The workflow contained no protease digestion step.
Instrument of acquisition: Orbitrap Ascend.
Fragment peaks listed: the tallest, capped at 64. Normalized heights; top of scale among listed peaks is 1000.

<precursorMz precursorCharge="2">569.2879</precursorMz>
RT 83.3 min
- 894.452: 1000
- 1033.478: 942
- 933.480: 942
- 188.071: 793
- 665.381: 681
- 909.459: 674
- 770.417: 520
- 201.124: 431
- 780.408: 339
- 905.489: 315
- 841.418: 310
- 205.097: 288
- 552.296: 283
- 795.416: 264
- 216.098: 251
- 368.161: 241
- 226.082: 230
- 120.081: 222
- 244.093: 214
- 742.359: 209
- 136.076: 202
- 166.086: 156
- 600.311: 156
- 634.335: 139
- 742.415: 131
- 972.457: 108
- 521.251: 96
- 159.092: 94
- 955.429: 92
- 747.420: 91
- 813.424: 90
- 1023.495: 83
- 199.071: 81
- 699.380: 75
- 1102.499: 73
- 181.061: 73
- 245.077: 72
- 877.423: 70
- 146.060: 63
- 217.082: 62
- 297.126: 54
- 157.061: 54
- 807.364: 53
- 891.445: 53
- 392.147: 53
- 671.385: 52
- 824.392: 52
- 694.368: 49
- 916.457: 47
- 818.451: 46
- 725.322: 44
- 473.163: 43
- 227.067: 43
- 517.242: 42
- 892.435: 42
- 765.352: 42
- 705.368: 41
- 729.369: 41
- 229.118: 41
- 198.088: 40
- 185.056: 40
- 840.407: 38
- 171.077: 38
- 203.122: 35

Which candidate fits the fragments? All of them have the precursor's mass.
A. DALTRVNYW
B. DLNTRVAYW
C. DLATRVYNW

(B)

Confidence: confident
Ion assignments: imm. Y (136.076), imm. W (159.092), a2 (201.124), y1 (205.097), b2 (229.118), y2 (368.161), b5 (600.311), a6 (671.385), y5 (694.368), b6 (699.380), b7 (770.417), y6 (795.416), y7-H2O (891.445), y7-NH3 (892.435), a8 (905.489), y7 (909.459), b8-NH3 (916.457), b8 (933.480)
Likely also present: NENDIRVMF [z=2] - y1 (166.086), b2 (244.093), y2 (297.126), b4 (473.163), y4 (552.296), y5 (665.381), y6 (780.408), b7 (841.418), y7 (894.452), b8 (972.457), y8 (1023.495)